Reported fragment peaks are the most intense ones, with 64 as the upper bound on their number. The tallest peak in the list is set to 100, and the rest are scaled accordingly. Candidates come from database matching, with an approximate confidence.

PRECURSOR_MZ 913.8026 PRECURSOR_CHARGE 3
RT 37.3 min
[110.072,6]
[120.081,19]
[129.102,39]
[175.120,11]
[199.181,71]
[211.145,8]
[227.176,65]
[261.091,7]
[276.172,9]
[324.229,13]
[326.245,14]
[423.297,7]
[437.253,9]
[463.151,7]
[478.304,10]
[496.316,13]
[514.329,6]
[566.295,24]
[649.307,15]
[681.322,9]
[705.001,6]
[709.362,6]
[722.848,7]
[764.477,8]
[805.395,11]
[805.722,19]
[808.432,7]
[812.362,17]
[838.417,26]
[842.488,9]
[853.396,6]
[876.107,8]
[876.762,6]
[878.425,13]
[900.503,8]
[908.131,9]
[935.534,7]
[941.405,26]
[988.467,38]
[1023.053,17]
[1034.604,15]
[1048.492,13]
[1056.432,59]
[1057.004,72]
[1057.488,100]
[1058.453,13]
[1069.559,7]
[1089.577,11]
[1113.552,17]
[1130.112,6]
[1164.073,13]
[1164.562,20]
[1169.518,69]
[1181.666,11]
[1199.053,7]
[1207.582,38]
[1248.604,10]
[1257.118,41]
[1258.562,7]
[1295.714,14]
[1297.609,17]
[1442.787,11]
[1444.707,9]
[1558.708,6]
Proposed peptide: LIVSTIHGNVFNFKIDEMDEYVR
Probability correct: 99%
Alternatives: nothing close
Modifications: none | Formula: C124H191N31O37S | Calculated mass: 2738.3738 Da | Precursor error: +4.4 ppm | Source protein: Conserved archaeal protein (MMP0083, Q6M135) | Protein's organism: Methanococcus maripaludis | Residues the ladder does not order: G8-N9, Y21-V22
Peak assignments: 110.072 = immonium H, 120.081 = immonium F, 175.120 = y1+, 199.181 = a2+, 227.176 = b2+, 261.091 = EM internal, 276.172 = FK internal, 326.245 = b3+, 437.253 = y3+, 496.316 = b5-H2O+, 514.329 = b5+, 566.295 = y4+, 649.307 = y10++, 681.322 = y5+, 722.848 = y11++, 764.477 = b7+, 812.362 = y6+, 838.417 = y21+++, 842.488 = b15++, 853.396 = y13++, 876.107 = y22+++, 908.131 = p-NH3+++, 935.534 = b9+, 941.405 = y7+, 988.467 = y16++, 1034.604 = b10+, 1048.492 = y17-NH3++, 1056.432 = y8+, 1057.004 = y17++, 1113.552 = y18++, 1164.073 = y19++, 1169.518 = y9+, 1181.666 = b11+, 1199.053 = y20-NH3++, 1207.582 = y20++, 1248.604 = y21-NH3++, 1257.118 = y21++, 1295.714 = b12+, 1297.609 = y10+, 1442.787 = b13+, 1558.708 = y12+

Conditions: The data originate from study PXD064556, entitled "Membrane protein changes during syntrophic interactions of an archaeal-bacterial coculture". Organisms in this study: Nitratidesulfovibrio vulgaris str. Hildenborough and Methanococcus maripaludis S2. Sample details: treatment: monoculture; material: whole cells; medium: CCMA medium, anaerobic, 37 °C; time: stationary phase. Proteins were digested with trypsin. Acquisition: HCD on Orbitrap Exploris 480.